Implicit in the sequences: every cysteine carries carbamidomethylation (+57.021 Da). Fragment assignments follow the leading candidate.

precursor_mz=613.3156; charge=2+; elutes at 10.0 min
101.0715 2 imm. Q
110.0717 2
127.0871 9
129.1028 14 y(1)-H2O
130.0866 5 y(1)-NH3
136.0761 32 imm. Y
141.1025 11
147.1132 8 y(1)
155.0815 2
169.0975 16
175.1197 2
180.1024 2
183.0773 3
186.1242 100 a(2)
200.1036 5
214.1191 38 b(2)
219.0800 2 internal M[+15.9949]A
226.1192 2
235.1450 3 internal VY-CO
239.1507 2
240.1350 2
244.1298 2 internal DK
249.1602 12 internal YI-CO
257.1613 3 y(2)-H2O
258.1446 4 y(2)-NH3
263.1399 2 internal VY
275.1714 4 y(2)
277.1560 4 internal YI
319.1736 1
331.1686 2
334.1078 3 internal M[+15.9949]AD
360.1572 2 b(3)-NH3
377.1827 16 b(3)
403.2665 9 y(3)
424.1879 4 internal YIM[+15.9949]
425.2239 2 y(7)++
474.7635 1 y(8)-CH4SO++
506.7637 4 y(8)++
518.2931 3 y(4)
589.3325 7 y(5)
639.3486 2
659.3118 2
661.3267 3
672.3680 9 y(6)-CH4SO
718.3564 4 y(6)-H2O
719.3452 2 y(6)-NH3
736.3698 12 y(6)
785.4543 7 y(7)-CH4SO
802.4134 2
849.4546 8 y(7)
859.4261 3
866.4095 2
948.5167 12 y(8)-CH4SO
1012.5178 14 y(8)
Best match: NVYIM[+15.9949]ADKQK
P(correct): 99%
PTMs: oxidation on M5
Molecular formula: C53H88N14O17S
Error: -0.5 ppm
Backbone bonds with an ion: 8 of 9
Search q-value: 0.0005
Taxon: Aequorea victoria
Neutral mass: 1224.617 Da
Peptide ends: one end was not made by the enzyme
Residues the ladder does not order: N1-V2

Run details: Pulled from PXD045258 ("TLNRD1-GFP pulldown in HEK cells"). The sample comes from Homo sapiens. Sample details: strain: HEK293T; material: cell lysate; genotype: transient expression of GFP; treatment: GFP bait (control); medium: DMEM with 10% fetal bovine serum; extract: GFP-Trap pulldown. Digestion enzyme: trypsin. MS/MS on Orbitrap Fusion Lumos, fragmentation by HCD.